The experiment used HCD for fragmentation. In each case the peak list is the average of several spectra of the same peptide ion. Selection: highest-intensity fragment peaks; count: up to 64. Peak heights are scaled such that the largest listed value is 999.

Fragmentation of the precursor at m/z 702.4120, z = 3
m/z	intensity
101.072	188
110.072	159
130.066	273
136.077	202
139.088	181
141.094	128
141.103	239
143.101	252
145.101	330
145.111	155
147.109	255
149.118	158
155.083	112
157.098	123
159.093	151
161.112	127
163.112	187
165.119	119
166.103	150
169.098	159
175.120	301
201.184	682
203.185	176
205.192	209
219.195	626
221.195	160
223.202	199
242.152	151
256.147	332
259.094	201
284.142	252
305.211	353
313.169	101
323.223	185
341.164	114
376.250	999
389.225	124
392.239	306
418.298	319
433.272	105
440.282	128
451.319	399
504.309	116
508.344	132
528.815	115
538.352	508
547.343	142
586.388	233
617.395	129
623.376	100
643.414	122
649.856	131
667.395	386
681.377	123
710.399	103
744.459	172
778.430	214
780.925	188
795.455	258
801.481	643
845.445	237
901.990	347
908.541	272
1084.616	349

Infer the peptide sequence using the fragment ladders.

A precursor at m/z 702.4120 with charge 3+ means a neutral mass of 2104.214 Da.

The y series is read from the C-terminus and starts from water plus a proton (19.018):
y1 451.319: +432.301 = K(+304.21)
y2 538.352: +87.033 = S
y3 667.395: +129.043 = E
y4 795.455: +128.060 = Q
y5 908.541: +113.086 = L/I
Beyond the last y ion, up to the whole peptide (MH+): 1196.68 = residues left unassigned

b series, read from the N-terminus, starting from a proton (1.007):
b1 376.250: +375.243 = A with the terminal +304.21
b3 586.388: +210.138 = possibly L/I + P (order not shown)
b4 643.414: +57.026 = G
b5 744.459: +101.045 = T
b6 801.481: +57.022 = G
b8 1084.616: +283.135 = possibly P + W (order not shown)

Between the cleavages of b 1084.616 and y 908.541, by the precursor mass: 113.07 = L/I

These singly charged ions give only part of the sequence: [+304.2054]-A[gap 210.138]GTG[gap 283.135]LLQESK[+304.2054]. Any L could be I.

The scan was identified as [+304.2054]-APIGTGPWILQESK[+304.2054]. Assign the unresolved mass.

210.138 Da is PI, whose residues add up to 210.137.
283.135 Da is PW, whose residues add up to 283.132.
Peptide mass: 2104.214 Da (calculated).

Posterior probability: 99%
Fragment annotation: 101.072 imm Q; 159.093 imm W; 305.211 tag ion; 341.164 internal GPW; 376.250 b1; 389.225 y4-H2O 2+; 451.319 y1; 538.352 y2; 586.388 b3; 643.414 b4; 667.395 y3; 744.459 b5; 778.430 y4-NH3; 795.455 y4; 801.481 b6; 908.541 y5; 1084.616 b8